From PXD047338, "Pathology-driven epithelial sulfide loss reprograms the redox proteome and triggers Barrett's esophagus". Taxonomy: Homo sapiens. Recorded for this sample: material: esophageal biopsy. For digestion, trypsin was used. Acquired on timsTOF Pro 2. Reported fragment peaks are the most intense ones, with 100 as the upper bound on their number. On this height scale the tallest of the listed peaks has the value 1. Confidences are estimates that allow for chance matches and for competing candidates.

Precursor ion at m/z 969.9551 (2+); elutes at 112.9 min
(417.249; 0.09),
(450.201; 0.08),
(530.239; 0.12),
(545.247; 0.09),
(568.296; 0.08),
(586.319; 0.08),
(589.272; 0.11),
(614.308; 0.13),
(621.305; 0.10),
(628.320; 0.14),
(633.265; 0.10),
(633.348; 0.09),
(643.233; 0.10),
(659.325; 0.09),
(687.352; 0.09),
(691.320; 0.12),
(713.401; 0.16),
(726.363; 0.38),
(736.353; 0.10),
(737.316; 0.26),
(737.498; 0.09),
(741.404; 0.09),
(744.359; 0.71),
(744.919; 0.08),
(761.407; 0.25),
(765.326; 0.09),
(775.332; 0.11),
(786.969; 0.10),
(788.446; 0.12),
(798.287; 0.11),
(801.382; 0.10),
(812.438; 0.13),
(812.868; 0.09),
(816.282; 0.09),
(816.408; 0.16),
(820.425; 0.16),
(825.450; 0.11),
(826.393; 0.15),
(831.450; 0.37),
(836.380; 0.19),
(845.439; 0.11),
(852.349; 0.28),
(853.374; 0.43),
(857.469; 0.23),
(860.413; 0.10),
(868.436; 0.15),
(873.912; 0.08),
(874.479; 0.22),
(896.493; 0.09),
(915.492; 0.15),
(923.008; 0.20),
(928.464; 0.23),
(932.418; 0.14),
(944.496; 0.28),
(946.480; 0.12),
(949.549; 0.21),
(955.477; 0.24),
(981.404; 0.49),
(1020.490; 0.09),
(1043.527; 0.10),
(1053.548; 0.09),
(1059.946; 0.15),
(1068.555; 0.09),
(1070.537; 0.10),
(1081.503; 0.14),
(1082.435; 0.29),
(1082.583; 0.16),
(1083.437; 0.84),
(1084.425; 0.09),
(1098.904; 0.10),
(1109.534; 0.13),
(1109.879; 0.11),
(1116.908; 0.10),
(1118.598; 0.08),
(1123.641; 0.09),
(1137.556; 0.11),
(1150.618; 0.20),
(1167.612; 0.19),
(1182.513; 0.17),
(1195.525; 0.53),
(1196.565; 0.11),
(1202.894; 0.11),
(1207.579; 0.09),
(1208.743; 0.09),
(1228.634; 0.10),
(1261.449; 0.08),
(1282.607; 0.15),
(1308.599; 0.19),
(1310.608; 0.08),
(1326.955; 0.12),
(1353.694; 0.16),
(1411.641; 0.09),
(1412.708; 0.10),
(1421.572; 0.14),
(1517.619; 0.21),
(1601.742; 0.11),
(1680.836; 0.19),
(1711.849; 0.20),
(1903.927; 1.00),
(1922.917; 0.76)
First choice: SSLLDDLLTESEDM(+15.99)AQR
Conf.: 90%
PTMs: oxidation on M14 | Chemical formula: C78H131N21O34S | Explained intensity: 16% | Bond coverage: 7 of 16 | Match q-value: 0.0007
Marked peaks: 589.272 is y10-H2O²⁺; 726.363 is b7-H2O; 765.326 is y6; 826.393 is y14²⁺; 852.349 is y7; 857.469 is b8; 873.912 is y15-H2O²⁺; 981.404 is y8; 1082.435 is y9; 1195.525 is y10; 1308.599 is y11